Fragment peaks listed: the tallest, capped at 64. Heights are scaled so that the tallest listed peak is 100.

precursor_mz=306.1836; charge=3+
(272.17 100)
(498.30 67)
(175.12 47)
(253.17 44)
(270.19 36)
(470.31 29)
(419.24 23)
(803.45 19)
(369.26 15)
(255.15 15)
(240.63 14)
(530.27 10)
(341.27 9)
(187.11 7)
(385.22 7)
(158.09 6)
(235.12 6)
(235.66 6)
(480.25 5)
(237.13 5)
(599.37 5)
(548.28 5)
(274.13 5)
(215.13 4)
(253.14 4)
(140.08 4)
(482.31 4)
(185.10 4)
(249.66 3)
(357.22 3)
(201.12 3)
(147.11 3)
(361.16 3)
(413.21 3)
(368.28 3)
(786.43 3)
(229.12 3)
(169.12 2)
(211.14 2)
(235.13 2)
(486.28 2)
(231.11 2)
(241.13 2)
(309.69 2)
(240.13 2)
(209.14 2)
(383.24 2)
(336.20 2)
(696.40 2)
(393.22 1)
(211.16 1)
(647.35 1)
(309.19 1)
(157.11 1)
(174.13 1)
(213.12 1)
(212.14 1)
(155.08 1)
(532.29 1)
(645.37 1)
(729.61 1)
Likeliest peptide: LRVEFPR (prob. 99%)
Modified residues: none
Elemental formula: C42H69N13O10
Monoisotopic mass: 915.5290 Da
Explained intensity: 78%
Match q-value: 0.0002
Precursor neutral mass: 915.529 Da
Order not fixed by the main ion series: none
Matched peaks: y1 (175.12), y2 (272.17), y3 (419.24), y4 (548.28), y5 (647.35), y6 (803.45), b2 (270.19), b3 (369.26), b4 (498.30), b4^2 (249.66), b5 (645.37), y1-H2O (157.11), y1-NH3 (158.09), y2-NH3 (255.15), y4-H2O (530.27), y6-H2O^2 (393.22), b2-NH3 (253.17), a3 (341.27), a4 (470.31), internal VE-CO (201.12), internal VE (229.12), internal RVE (385.22), internal RVEF (532.29)

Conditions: Source species: Mus musculus. Sample details: material: RNA pull-down eluate from differentiated neuronal cell lysate; extract: desthiobiotinylated RNA affinity purification. The digestion used trypsin. MS instrument: Q Exactive HF. The peak lists were processed by MaxQuant, which moves fragments of known charge to their 1+ m/z.